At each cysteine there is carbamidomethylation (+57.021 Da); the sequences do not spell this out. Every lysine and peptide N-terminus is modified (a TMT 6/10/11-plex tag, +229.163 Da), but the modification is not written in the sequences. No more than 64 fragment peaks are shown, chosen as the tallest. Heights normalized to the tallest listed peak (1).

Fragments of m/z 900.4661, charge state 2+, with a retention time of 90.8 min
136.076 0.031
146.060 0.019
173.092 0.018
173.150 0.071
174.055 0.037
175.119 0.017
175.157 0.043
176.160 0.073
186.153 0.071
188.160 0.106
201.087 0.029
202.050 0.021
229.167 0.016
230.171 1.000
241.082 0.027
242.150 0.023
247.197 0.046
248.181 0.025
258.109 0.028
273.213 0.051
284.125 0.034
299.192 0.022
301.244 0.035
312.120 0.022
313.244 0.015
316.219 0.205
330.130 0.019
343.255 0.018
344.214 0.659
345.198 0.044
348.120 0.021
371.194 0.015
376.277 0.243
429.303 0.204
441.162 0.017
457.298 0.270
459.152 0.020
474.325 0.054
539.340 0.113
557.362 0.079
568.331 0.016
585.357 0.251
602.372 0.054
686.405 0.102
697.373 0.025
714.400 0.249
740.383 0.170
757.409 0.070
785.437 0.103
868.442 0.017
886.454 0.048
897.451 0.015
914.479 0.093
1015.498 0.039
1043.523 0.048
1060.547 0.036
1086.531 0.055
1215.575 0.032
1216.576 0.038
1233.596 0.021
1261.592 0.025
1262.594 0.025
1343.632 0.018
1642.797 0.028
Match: NLQEAEEW(diox)YK [90%]
Modifications: dioxidation on W8; Precursor mass error: +1.8 ppm; Bonds covered: 9 of 9; Measured neutral mass: 1798.918 Da
Annotated peaks:
136.08	imm Y
173.09	internal-EA-CO
201.09	internal-EA
230.17	intact tag
242.15	internal-LQ
258.11	internal-QE
312.12	internal-EAE-H2O
316.22	a1
330.13	internal-EAE
344.21	b1
348.12	internal-EW(diox)
371.19	internal-LQE
376.28	y1
429.30	a2
457.30	b2
539.34	y2
557.36	a3
568.33	b3-NH3
585.36	b3
686.41	a4
697.37	b4-NH3
714.40	b4
740.38	y3-NH3
757.41	y3
785.44	b5
868.44	y4-H2O
886.45	y4
897.45	b6-NH3
914.48	b6
1015.50	y5
1043.52	b7
1086.53	y6
1215.58	y7
1216.58	y7 iso1
1233.60	a8
1261.59	b8
1262.59	b8 iso1
1343.63	y8

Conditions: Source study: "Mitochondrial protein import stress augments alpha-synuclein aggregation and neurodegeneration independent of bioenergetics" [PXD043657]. organism=Mus musculus. Sample details: material: spinal cord, Triton X-100 insoluble fraction; extract: 0.5% Triton X-100 insoluble fraction. The proteins were cleaved with trypsin. Tandem mass spectra were obtained on Orbitrap Fusion Lumos.